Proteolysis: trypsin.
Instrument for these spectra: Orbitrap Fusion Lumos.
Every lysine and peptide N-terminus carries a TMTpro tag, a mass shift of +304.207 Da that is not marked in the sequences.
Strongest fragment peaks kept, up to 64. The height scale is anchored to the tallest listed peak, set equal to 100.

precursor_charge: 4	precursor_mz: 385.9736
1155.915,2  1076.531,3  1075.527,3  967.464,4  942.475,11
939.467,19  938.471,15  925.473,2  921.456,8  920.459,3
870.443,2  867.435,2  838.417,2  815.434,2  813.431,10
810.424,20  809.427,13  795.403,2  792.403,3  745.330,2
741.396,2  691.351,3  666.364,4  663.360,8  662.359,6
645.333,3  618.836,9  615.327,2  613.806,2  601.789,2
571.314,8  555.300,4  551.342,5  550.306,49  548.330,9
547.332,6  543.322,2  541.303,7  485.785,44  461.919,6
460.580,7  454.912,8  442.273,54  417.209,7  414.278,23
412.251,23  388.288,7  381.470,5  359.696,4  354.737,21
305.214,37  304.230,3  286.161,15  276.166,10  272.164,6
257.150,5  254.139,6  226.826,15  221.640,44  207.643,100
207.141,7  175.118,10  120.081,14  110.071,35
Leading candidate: HEFDKTR, almost certain, 99%
Mods: only the fixed ones
Molecular formula: C56[13C]14H111N15[15N]4O19
Monoisotopic mass: 1539.8655 Da
Mass error: -0.1 ppm
Matched intensity: 53%
Bonds covered: 6 of 6
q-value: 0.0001
Order taken from the database: none
Assignments:
immonium H 110.071
immonium F 120.081
y1 175.118
b1 2+ 221.640
y2 276.166
b2 2+ 286.161
tag ion 305.214
y3 2+ 354.737
b3 2+ 359.696
precursor-H2O 4+ 381.470
y4 2+ 412.251
a1 414.278
b4 2+ 417.209
b1 442.273
y5 2+ 485.785
y6-H2O 2+ 541.303
a2 543.322
y6 2+ 550.306
b2 571.314